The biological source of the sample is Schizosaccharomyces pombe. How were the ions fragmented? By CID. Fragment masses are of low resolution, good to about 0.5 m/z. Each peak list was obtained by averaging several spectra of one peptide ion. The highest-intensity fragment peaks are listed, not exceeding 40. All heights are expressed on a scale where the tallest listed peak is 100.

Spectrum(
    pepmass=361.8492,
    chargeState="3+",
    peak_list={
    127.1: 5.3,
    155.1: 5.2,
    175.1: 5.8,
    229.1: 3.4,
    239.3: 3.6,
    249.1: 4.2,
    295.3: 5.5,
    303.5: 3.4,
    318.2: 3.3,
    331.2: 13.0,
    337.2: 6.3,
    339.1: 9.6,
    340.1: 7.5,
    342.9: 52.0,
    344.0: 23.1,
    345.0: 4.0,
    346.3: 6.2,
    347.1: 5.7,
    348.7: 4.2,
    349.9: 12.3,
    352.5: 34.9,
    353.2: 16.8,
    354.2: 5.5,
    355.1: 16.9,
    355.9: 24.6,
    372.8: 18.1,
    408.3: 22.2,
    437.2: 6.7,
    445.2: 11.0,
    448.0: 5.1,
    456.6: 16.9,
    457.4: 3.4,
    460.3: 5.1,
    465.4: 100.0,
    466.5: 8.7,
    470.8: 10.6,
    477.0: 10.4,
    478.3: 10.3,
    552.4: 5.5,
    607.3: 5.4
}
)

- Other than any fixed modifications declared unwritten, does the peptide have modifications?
  No.

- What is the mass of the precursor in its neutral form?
  Multiplying (m/z − 1.00728) by 3 gives a neutral mass of 1082.526 Da.

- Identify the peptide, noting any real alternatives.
  GPNAHEFGVR
Certainty: near certain

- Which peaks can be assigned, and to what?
  465.4 y8^2
342.9 y9^3
355.9 prec-H2O^3
408.3 y7^2
372.8 y6^2
331.2 y3
478.3 y4
175.1 y1
607.3 y5
127.1 a2
155.1 b2

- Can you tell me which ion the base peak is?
  m/z 465.4 is identified as y8^2, representing the last 8 residues (NAHEFGVR), charge 2+.

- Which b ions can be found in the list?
  b2.